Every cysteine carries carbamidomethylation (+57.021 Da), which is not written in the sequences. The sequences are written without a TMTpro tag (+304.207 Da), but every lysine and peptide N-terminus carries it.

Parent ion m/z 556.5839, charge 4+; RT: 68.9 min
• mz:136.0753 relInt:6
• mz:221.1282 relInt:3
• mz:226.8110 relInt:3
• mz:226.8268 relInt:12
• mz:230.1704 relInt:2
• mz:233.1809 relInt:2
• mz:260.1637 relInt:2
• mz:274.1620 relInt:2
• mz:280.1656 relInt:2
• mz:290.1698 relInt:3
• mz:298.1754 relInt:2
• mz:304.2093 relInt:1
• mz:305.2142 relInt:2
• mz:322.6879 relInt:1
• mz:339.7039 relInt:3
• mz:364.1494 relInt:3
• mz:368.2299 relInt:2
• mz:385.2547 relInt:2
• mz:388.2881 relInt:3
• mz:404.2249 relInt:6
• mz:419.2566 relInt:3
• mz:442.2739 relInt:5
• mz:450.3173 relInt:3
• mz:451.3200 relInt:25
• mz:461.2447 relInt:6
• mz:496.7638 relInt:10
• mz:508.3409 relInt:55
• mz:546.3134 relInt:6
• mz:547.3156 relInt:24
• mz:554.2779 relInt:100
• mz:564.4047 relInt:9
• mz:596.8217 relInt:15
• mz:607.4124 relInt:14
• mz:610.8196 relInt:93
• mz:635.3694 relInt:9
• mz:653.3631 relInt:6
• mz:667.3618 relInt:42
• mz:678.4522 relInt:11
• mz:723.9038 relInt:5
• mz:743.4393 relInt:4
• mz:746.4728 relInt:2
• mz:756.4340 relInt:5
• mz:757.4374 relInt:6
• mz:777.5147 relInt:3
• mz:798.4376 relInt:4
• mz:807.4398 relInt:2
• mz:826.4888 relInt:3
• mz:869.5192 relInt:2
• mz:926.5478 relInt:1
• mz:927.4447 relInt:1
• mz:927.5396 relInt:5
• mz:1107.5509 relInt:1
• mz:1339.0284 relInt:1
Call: HHVENADLLIVAVGK
Confidence: 99%
Other candidates: n/a
Modified residues: only the fixed ones; Chemical formula: C88[13C]14H169N23[15N]4O27; Explained intensity: 71%; Backbone bonds with an ion: 14 of 14; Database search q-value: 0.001; Precursor neutral mass: 2222.306 Da
Assigned peaks:
| m/z | ion |
|---|---|
| 451.3200 | y1 |
| 508.3409 | y2 |
| 607.4124 | y3 |
| 304.2093 | y3^2+ |
| 678.4522 | y4 |
| 777.5147 | y5 |
| 442.2739 | b1 |
| 290.1698 | b2^2+ |
| 339.7039 | b3^2+ |
| 807.4398 | b4 |
| 404.2249 | b4^2+ |
| 461.2447 | b5^2+ |
| 496.7638 | b6^2+ |
| 1107.5509 | b7 |
| 554.2779 | b7^2+ |
| 610.8196 | b8^2+ |
| 667.3618 | b9^2+ |
| 723.9038 | b10^2+ |
| 305.2142 | whole tag |

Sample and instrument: Digestion protease: trypsin. Note that the instrument was Orbitrap Fusion Lumos.